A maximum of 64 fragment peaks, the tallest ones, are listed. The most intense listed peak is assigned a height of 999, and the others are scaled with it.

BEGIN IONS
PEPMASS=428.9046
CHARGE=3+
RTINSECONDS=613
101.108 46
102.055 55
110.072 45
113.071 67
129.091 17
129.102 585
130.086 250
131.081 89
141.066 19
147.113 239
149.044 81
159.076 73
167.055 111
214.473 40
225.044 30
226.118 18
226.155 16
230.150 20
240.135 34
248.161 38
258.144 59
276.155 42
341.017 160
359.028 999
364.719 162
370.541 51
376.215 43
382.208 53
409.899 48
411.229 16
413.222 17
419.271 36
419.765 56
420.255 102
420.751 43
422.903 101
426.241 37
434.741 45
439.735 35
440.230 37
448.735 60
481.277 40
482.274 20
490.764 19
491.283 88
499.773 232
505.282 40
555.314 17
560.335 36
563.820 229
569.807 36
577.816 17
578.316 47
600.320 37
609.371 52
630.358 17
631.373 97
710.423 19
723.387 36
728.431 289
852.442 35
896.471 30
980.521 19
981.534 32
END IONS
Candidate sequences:
- GTKNRPGNALEK - 99%
Modified residues: none
Molecular formula: C53H93N19O18
Error: -2.0 ppm
Matched intensity: 44%
Bonds covered: 7 of 11
Source protein: Cytochrome b-c1 complex subunit 1, mitochondrial (Uqcrc1, Q9CZ13)
Residues: 100-111
Ion assignments:
ion	m/z
y1	147.113
y2	276.155
y9(2+)	499.773
y10(2+)	563.820
y10(3+)	376.215
y11(3+)	409.899
b2	159.076
b8(2+)	413.222
b9	896.471
b9(2+)	448.735
b10(2+)	505.282
b11(2+)	569.807
y1-18	129.102
y1-17	130.086
y2-18	258.144
y9-18	980.521
y9-18(2+)	490.764
y10-17(2+)	555.314
b2-18	141.066
b9-18(2+)	439.735
b9-17(2+)	440.230
a2	131.081
parent-18(3+)	422.903
imm K	101.108
imm E	102.055
Apparently also in the isolation window: KPAAAAVTK (2+), giving b2 226.155, y2 248.161, b7 609.371, y7 631.373, b8 710.423, y8 728.431

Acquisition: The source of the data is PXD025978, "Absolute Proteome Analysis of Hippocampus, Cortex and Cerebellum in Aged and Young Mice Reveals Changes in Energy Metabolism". The biological source of the sample is Mus musculus. Recorded for this sample: strain: C57BL/10J; extract: SDS lysate, MED FASP LysC and trypsin digest. Peptides were generated by digestion with trypsin. The instrument was Q Exactive HF, and the fragmentation method was HCD.